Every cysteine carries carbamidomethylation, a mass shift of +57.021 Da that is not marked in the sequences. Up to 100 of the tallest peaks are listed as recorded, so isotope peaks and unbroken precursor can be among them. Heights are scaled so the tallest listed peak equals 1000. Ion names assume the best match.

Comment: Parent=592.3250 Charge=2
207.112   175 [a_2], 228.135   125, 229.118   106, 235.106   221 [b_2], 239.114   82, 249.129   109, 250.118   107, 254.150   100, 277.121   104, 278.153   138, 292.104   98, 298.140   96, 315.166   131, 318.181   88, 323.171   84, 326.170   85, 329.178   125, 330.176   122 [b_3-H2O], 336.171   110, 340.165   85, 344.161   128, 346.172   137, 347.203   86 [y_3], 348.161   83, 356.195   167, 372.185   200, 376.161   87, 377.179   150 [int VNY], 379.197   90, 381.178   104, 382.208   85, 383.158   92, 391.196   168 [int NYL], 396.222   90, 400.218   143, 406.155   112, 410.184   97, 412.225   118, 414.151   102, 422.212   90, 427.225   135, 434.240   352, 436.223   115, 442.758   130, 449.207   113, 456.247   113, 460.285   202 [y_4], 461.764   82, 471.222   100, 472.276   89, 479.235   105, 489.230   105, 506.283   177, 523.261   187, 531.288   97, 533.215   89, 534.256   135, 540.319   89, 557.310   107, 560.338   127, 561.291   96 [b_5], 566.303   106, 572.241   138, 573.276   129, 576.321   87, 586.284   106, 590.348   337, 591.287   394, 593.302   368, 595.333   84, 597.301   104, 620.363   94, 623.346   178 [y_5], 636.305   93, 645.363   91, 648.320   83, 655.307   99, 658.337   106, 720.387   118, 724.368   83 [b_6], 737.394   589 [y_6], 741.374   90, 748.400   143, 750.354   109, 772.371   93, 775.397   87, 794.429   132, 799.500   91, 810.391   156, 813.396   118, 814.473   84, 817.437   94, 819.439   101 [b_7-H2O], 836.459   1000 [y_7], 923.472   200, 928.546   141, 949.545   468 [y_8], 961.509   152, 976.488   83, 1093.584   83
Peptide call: AYIVNYLATR, 99%
Molecular formula: C55H86N14O15 | Theoretical neutral mass: 1182.6397 Da | Mass error: -3.6 ppm | Intensity explained: 26% | Bond coverage: 6 of 9 | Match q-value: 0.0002 | Residues whose order the peaks leave open: A1-Y2, A8-R10

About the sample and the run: Sample species: Arabidopsis thaliana. Sample conditions: extract: IgG bead affinity purification, in-gel tryptic digest. Digestion: trypsin. Run on maXis.